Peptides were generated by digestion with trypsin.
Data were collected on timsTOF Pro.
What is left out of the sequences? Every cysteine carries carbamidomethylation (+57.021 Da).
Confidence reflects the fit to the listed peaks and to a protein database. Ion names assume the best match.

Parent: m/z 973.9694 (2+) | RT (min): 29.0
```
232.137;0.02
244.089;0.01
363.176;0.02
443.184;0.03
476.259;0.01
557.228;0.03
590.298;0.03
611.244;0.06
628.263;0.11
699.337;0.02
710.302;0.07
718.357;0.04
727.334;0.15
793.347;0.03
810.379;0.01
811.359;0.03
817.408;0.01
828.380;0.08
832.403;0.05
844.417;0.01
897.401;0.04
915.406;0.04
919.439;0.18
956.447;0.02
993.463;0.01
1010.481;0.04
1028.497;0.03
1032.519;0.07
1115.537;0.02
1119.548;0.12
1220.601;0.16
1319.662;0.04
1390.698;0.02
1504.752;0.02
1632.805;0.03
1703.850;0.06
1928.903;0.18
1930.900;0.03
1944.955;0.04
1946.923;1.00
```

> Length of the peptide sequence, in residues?
Length: 18 residues.

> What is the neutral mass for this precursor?
Using (m/z − 1.00728) × 2, the mass is 1945.924 Da.

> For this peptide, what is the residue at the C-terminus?
Arginine [R].

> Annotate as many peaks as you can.
232.137 = y(2), 244.089 = b(2), 363.176 = y(3), 443.184 = b(4), 476.259 = y(4), 557.228 = b(5), 590.298 = y(5), 611.244 = b(6)-NH3, 628.263 = b(6), 699.337 = a(7), 710.302 = b(7)-NH3, 718.357 = y(6), 727.334 = b(7), 810.379 = b(8)-H2O, 811.359 = b(8)-NH3, 828.380 = b(8), 832.403 = y(7), 897.401 = b(9)-H2O, 915.406 = b(9), 919.439 = y(8), 1010.481 = b(10)-H2O, 1028.497 = b(10), 1032.519 = y(9), 1115.537 = b(11), 1119.548 = y(10), 1220.601 = y(11), 1319.662 = y(12), 1390.698 = y(13), 1504.752 = y(14), 1632.805 = y(15), 1703.850 = y(16), 1946.923 = parent

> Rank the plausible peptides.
{"DQAQNAVTSLSNQNLMGR": "99%"}

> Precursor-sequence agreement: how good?
The deviation from the calculated m/z of 973.9711 is -1.7 ppm.

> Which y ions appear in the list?
y2, y3, y4, y5, y6, y7, y8, y9, y10, y11, y12, y13, y14, y15 and y16.